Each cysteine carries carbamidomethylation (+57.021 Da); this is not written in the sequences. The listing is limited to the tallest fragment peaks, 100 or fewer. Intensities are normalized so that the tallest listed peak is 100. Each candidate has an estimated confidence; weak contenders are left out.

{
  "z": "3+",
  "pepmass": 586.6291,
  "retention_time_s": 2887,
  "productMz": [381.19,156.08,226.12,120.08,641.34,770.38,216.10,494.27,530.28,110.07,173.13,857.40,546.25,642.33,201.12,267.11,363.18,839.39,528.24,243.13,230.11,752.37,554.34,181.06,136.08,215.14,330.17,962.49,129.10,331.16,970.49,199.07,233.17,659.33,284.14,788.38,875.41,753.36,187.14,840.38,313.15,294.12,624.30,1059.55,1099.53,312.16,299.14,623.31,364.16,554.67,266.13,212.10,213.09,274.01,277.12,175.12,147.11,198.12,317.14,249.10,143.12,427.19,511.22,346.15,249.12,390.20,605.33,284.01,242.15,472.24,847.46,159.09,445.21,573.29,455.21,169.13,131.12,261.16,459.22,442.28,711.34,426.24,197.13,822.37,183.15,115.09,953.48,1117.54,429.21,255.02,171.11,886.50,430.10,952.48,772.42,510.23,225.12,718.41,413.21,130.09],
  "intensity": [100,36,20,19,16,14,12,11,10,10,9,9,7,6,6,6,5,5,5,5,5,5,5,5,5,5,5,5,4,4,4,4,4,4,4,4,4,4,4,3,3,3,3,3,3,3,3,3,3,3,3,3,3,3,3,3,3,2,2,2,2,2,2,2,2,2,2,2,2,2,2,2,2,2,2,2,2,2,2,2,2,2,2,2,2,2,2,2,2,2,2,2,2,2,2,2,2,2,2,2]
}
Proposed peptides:
- SQTQTLESLEFIPQH | almost certain
Modified residues: none | Mass error: +1.3 ppm | Protein: Alsin (ALS2, Q96Q42) | Residues: 1342-1356 | Species: Homo sapiens | Residues the ladder does not order: S1-Q2
Peak labels: y1 (156.08), y2 (284.14), y3 (381.19), y4 (494.27), y5 (641.34), y6 (770.38), y8 (970.49), y9 (1099.53), b2 (216.10), b3 (317.14), b4 (445.21), b5 (546.25), b6 (659.33), b7 (788.38), b8 (875.41), b10 (1117.54), y2-H2O (266.13), y2-NH3 (267.11), y3-H2O (363.18), y3-NH3 (364.16), y6-H2O (752.37), y6-NH3 (753.36), y8-NH3 (953.48), b2-NH3 (199.07), b3-H2O (299.14), b4-H2O (427.19), b5-H2O (528.24), b8-H2O (857.40), internal-SL-CO (173.13), internal-TL-CO (187.14), internal-TL-H2O (197.13), internal-PQ-CO (198.12), internal-SL (201.12), internal-QT-H2O (212.10), internal-TL (215.14), internal-LE-H2O (225.12), internal-PQ (226.12), internal-QT (230.11), internal-FI-CO (233.17), internal-LE (243.13), internal-EF-CO (249.12), internal-FI (261.16), internal-EF (277.12), internal-LES-H2O (312.16), internal-TQT-H2O (313.15), internal-LES (330.17), internal-TQT (331.16), internal-LEF (390.20), internal-QTQT (459.22), internal-QTLE (472.24), imm(H) (110.07), imm(F) (120.08)

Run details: The sample derives from Homo sapiens. Frag. method: HCD.